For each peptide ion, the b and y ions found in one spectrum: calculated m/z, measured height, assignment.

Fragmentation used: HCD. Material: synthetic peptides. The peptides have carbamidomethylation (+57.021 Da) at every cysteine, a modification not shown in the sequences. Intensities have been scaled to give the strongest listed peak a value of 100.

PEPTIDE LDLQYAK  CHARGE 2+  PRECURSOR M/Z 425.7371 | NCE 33
381.213 / 100% <y3>
147.113 / 100% <y1>
737.383 / 91% <y6>
229.118 / 73% <b2>
622.356 / 64% <y5>
218.150 / 46% <y2>
509.272 / 21% <y4>

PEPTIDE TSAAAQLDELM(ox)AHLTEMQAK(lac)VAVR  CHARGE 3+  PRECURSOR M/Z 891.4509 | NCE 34
175.119 / 100% <y1>
1204.635 / 70% <y10>
1317.719 / 56% <y11>
1171.596 / 33% <y20^2>
189.087 / 33% <b2>
1103.588 / 33% <y9>
715.446 / 30% <y6>
974.545 / 29% <y8>
260.124 / 29% <b3>
644.409 / 28% <y5>
1072.048 / 25% <y18^2>
345.224 / 21% <y3>
727.893 / 20% <y12^2>

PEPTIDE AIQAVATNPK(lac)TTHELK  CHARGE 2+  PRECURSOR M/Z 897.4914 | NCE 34
1025.563 / 100% <y8>
1311.690 / 97% <y11>
313.187 / 97% <b3>
384.224 / 83% <b4>
1240.653 / 58% <y10>
147.113 / 55% <y1>
1410.759 / 39% <y12>
1139.605 / 38% <y9>
1481.796 / 28% <y13>
185.128 / 26% <b2>
483.293 / 24% <b5>
728.394 / 24% <y6>
526.298 / 17% <y4>
627.346 / 9% <y5>

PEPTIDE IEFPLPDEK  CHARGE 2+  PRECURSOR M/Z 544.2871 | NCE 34
488.235 / 100% <y4>
243.134 / 75% <b2>
698.372 / 54% <y6>
845.440 / 40% <y7>
276.155 / 22% <y2>
601.319 / 15% <y5>
147.113 / 12% <y1>
349.690 / 11% <y6^2>
423.224 / 9% <y7^2>
974.483 / 8% <y8>
391.182 / 4% <y3>
390.202 / 2% <b3>
487.255 / 2% <b4>
301.163 / 1% <y5^2>

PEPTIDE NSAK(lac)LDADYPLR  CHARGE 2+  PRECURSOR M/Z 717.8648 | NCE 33
962.494 / 100% <y8>
849.410 / 84% <y7>
548.319 / 78% <y4>
1162.610 / 48% <y9>
734.383 / 36% <y6>
202.082 / 34% <b2>
385.256 / 27% <y3>
1233.647 / 24% <y10>
273.119 / 21% <b3>
175.119 / 19% <y1>
473.235 / 14% <b4>
663.346 / 12% <y5>
288.203 / 2% <y2>
581.809 / 2% <y9^2>
586.320 / 1% <b5>
1320.679 / 1% <y11>

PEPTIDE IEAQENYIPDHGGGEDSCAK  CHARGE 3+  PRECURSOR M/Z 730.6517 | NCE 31
615.246 / 100% <y12^2>
243.134 / 72% <b2>
1229.485 / 56% <y12>
509.206 / 22% <y10^2>
880.346 / 21% <y9>
147.113 / 18% <y1>
974.411 / 17% <y18^2>
465.213 / 17% <y4>
314.171 / 14% <b3>
671.788 / 13% <y13^2>
1017.405 / 12% <y10>
823.325 / 11% <y8>
874.863 / 9% <y16^2>
753.320 / 9% <y14^2>
810.341 / 9% <y15^2>
442.230 / 8% <b4>
766.304 / 7% <y7>
1038.932 / 6% <y19^2>
218.150 / 4% <y2>
580.240 / 4% <y5>
1132.432 / 4% <y11>
566.720 / 4% <y11^2>
1342.569 / 4% <y13>
685.315 / 3% <b6>
938.892 / 3% <y17^2>
848.378 / 3% <b7>
1748.718 / 2% <y16>
571.272 / 1% <b5>
712.826 / 1% <b13^2>
1022.421 / 1% <b19^2>
378.181 / 1% <y3>
961.463 / 1% <b8>
655.804 / 1% <b11^2>

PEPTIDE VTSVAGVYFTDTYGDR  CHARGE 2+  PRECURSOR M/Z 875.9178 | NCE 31
1137.485 / 100% <y9>
1293.575 / 75% <y11>
175.119 / 71% <y1>
1364.612 / 51% <y12>
201.123 / 47% <b2>
974.421 / 34% <y8>
611.278 / 34% <y5>
827.353 / 21% <y7>
1236.553 / 18% <y10>
288.155 / 15% <b3>
510.231 / 13% <y4>
515.282 / 10% <b6>
1550.712 / 9% <y14>
726.305 / 8% <y6>
458.261 / 8% <b5>
924.483 / 7% <b9>
347.167 / 7% <y3>
290.146 / 5% <y2>
1463.680 / 4% <y13>
614.351 / 3% <b7>
1140.557 / 3% <b11>
1651.760 / 2% <y15>
387.224 / 2% <b4>
647.291 / 1% <y11^2>
1025.530 / 1% <b10>

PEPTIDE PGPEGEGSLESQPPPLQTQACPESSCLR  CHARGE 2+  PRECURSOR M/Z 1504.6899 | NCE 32
1168.512 / 100% <b12>
1840.868 / 79% <y16>
175.119 / 62% <y1>
567.241 / 39% <b6>
824.378 / 39% <b9>
848.393 / 38% <y7>
1362.617 / 35% <b14>
155.081 / 19% <b2>
535.266 / 17% <y4>
1079.461 / 12% <y9>
438.198 / 12% <b5>
953.421 / 10% <b10>
288.203 / 7% <y2>

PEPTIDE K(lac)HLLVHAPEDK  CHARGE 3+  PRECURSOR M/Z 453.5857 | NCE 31
147.113 / 100% <y1>
400.742 / 43% <b6^2>
488.235 / 36% <y4>
559.272 / 35% <y5>
338.182 / 34% <b2>
262.140 / 32% <y2>
436.261 / 27% <b7^2>
348.669 / 17% <y6^2>
696.331 / 13% <y6>
564.350 / 12% <b4>
451.266 / 12% <b3>
549.309 / 10% <b9^2>
511.287 / 7% <y9^2>
606.822 / 6% <b10^2>
244.621 / 6% <y4^2>
800.478 / 5% <b6>
391.182 / 5% <y3>
398.203 / 4% <y7^2>
908.484 / 4% <y8>
795.400 / 3% <y7>
454.745 / 3% <y8^2>
579.817 / 2% <y10^2>
871.515 / 2% <b7>
1021.568 / 2% <y9>
196.095 / 2% <y3^2>
484.787 / 1% <b8^2>
169.595 / 1% <b2^2>

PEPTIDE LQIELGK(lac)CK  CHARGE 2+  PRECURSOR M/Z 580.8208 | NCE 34
242.150 / 100% <b2>
564.281 / 15% <y4>
355.234 / 9% <b3>
147.113 / 6% <y1>
484.277 / 4% <b4>

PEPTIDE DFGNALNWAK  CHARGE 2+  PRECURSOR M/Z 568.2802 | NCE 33
873.458 / 100% <y8>
518.272 / 42% <y4>
702.393 / 39% <y6>
263.103 / 39% <b2>
631.356 / 37% <y5>
404.229 / 36% <y3>
147.113 / 27% <y1>
218.150 / 23% <y2>
816.436 / 19% <y7>
320.124 / 11% <b3>
505.204 / 9% <b5>
437.233 / 4% <y8^2>
434.167 / 3% <b4>
1020.526 / 1% <y9>